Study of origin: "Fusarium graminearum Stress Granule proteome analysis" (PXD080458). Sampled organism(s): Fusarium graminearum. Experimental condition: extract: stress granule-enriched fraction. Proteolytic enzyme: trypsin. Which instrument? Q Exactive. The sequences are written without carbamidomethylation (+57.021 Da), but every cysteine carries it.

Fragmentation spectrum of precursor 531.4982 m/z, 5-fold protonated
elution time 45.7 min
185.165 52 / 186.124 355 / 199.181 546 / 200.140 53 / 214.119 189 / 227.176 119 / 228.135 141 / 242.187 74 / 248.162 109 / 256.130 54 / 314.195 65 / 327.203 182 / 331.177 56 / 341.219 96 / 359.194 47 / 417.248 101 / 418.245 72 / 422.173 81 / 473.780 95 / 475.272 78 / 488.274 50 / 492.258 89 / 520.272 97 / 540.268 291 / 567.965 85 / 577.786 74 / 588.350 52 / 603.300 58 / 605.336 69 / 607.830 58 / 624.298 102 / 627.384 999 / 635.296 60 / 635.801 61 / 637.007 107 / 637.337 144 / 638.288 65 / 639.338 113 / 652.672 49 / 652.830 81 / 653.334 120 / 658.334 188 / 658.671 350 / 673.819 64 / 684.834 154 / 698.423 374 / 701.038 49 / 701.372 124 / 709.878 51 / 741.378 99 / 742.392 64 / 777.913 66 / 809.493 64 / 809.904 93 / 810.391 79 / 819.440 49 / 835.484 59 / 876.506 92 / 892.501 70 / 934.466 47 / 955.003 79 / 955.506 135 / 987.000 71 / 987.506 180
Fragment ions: 186.124 is NV-CO internal, 199.181 is a2, 200.140 is IN-CO internal, 214.119 is NV internal, 227.176 is b2, 228.135 is IN internal, 242.187 is LK internal, 256.130 is PGT internal, 314.195 is y5^2, 327.203 is INV internal, 341.219 is b3, 417.248 is y3, 418.245 is y7^2, 488.274 is y9-CH4SO^2, 492.258 is PGTVH internal, 520.272 is y9^2, 540.268 is y14^3, 577.786 is y10^2, 603.300 is y11-CH4SO^2, 627.384 is y5, 635.296 is y11^2, 635.801 is y11^2 M+1, 658.334 is y18^3, 658.671 is y18^3 M+1, 684.834 is y12^2, 698.423 is y6, 701.038 is y19^3, 741.378 is y13^2, 809.904 is y14^2, 835.484 is y7, 892.501 is y8, 955.003 is y18-CH4SO^2, 955.506 is y18-CH4SO^2 M+1, 987.000 is y18^2
Call: LINVLKPGTVHIVDDM[Oxidation]GHAPILER (99%)
Modified residues: oxidation on M16; Elemental formula: C118H197N33O34S; Monoisotopic mass: 2652.4421 Da; Error: +4.7 ppm; Explained intensity: 69%; Backbone bonds with an ion: 15 of 23; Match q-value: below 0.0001; Source protein: AB hydrolase-1 domain-containing protein (FUG_LOCUS392069, A0A2H3G4D6); Residues: 311-334; Species: Gibberella zeae; Order not fixed by the main ion series: V4-L5, P7-V10, P20-I21, L22-R24